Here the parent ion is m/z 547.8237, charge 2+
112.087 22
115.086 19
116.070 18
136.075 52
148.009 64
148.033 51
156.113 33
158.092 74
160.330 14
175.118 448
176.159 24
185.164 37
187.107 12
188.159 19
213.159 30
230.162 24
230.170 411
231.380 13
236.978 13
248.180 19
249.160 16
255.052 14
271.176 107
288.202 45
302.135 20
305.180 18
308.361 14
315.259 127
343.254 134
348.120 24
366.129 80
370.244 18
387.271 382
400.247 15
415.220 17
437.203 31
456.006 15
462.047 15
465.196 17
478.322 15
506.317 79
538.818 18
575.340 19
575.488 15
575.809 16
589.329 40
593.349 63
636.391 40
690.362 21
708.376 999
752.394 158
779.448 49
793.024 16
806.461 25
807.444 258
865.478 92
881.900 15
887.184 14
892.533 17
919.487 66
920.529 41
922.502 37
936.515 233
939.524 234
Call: [TMT6plex]-IYSDVLR
Confidence in the match: very high
Runners-up: none in contention
Modifications: a TMT 6/10/11-plex tag on the N-terminus | Matched intensity: 75% | Neutral mass: 1093.633 Da
Labelled peaks: 112.087 (Imm-R-17) | 136.075 (Imm-Y) | 158.092 (y(1)-17) | 175.118 (y(1)) | 185.164 (internal VL-28) | 213.159 (internal VL) | 230.170 (tag ion) | 271.176 (y(2)-17) | 288.202 (y(2)) | 302.135 (internal SDV) | 315.259 (a(1)) | 343.254 (b(1)) | 348.120 (internal YSD-18) | 366.129 (internal YSD) | 370.244 (y(3)-17) | 387.271 (y(3)) | 415.220 (internal SDVL) | 465.196 (internal YSDV) | 478.322 (a(2)) | 506.317 (b(2)) | 538.818 (precursor-18^2) | 575.340 (b(3)-18) | 589.329 (y(5)) | 593.349 (b(3)) | 690.362 (b(4)-18) | 708.376 (b(4)) | 752.394 (y(6)) | 779.448 (a(5)) | 807.444 (b(5)) | 892.533 (a(6)) | 920.529 (b(6))

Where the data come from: Digestion enzyme: trypsin. Spectrometer: Orbitrap Fusion Lumos.